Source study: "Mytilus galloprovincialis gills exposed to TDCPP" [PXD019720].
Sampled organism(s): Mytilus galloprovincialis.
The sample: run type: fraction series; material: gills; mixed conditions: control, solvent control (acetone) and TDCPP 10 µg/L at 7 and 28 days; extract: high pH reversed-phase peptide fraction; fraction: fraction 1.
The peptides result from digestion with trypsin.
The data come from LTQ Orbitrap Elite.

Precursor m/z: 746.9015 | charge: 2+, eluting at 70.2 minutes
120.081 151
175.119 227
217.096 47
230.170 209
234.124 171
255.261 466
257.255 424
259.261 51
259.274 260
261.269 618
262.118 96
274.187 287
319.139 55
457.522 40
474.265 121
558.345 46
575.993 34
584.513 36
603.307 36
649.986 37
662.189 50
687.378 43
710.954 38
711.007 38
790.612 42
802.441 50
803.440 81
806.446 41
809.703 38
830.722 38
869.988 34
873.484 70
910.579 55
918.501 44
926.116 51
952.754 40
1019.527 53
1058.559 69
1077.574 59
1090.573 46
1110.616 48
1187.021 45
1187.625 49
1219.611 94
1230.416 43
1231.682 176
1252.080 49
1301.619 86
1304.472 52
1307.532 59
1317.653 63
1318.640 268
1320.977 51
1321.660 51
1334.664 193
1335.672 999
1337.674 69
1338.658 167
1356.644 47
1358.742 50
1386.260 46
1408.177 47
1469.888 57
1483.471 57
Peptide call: NFGVDK[+229.1629]EAEVR (prob. 0.99)
Formula: C62[13C]4H106N17[15N]O21
Calculated monoisotopic mass: 1491.7884 Da
Share of listed intensity explained: 25%
Bonds covered: 7 of 10
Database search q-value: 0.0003
Order taken from the database: N1-F2, V4-K6
Labelled peaks:
120.081 151 (imm F)
175.119 227 (y1)
217.096 47 (?)
230.170 209 (intact tag)
234.124 171 (a2)
255.261 466 (?)
257.255 424 (?)
259.261 51 (?)
259.274 260 (?)
261.269 618 (?)
262.118 96 (b2)
274.187 287 (y2)
319.139 55 (b3)
457.522 40 (?)
474.265 121 (y4)
558.345 46 (internal-K[+229.1629]EA)
575.993 34 (?)
584.513 36 (?)
603.307 36 (y5)
649.986 37 (?)
662.189 50 (?)
687.378 43 (?)
710.954 38 (?)
711.007 38 (?)
790.612 42 (?)
802.441 50 (?)
803.440 81 (?)
806.446 41 (?)
809.703 38 (?)
830.722 38 (?)
869.988 34 (?)
873.484 70 (?)
910.579 55 (?)
918.501 44 (?)
926.116 51 (?)
952.754 40 (?)
1019.527 53 (b7)
1058.559 69 (y7-NH3)
1077.574 59 (?)
1090.573 46 (b8)
1110.616 48 (?)
1187.021 45 (?)
1187.625 49 (?)
1219.611 94 (b9)
1230.416 43 (?)
1231.682 176 (y9)
1252.080 49 (?)
1301.619 86 (?)
1304.472 52 (?)
1307.532 59 (?)
1317.653 63 (?)
1318.640 268 (?)
1320.977 51 (?)
1321.660 51 (?)
1334.664 193 (?)
1335.672 999 (?)
1337.674 69 (?)
1338.658 167 (?)
1356.644 47 (?)
1358.742 50 (?)
1386.260 46 (?)
1408.177 47 (?)
1469.888 57 (?)
1483.471 57 (?)